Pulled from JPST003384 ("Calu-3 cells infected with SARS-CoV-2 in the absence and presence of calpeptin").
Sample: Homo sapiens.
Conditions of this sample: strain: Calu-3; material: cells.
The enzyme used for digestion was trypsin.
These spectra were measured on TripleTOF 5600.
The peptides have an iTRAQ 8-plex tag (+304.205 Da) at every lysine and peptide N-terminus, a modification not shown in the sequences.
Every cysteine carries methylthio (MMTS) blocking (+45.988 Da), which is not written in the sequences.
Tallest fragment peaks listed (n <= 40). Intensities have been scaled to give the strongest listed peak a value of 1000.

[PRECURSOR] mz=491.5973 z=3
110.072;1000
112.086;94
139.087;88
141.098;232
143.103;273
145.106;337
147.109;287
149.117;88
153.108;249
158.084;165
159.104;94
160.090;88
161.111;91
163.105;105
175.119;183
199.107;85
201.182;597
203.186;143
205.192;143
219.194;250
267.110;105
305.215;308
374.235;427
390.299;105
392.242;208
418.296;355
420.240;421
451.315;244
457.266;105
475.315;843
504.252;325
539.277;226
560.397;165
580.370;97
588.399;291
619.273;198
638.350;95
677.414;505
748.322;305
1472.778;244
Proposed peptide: LGIHEDSQNR - firm, 99%
Modified residues: only the fixed ones
Calculated monoisotopic mass: 1471.7686 Da
Mass error: +1.0 ppm
Share of listed intensity explained: 42%
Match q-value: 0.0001
Protein's organism: Homo sapiens
Order not fixed by the main ion series: S7-N9
Peak annotations:
110.072;1000 <imm H>
112.086;94 <imm R-NH3>
139.087;88 <?>
141.098;232 <?>
143.103;273 <?>
145.106;337 <?>
147.109;287 <?>
149.117;88 <?>
153.108;249 <?>
158.084;165 <?>
159.104;94 <?>
160.090;88 <?>
161.111;91 <?>
163.105;105 <?>
175.119;183 <y1>
199.107;85 <?>
201.182;597 <?>
203.186;143 <?>
205.192;143 <?>
219.194;250 <?>
267.110;105 <?>
305.215;308 <intact tag>
374.235;427 <?>
390.299;105 <a1>
392.242;208 <?>
418.296;355 <b1>
420.240;421 <?>
451.315;244 <?>
457.266;105 <?>
475.315;843 <b2>
504.252;325 <y4>
539.277;226 <?>
560.397;165 <?>
580.370;97 <?>
588.399;291 <b3>
619.273;198 <y5>
638.350;95 <?>
677.414;505 <?>
748.322;305 <y6>
1472.778;244 <precursor>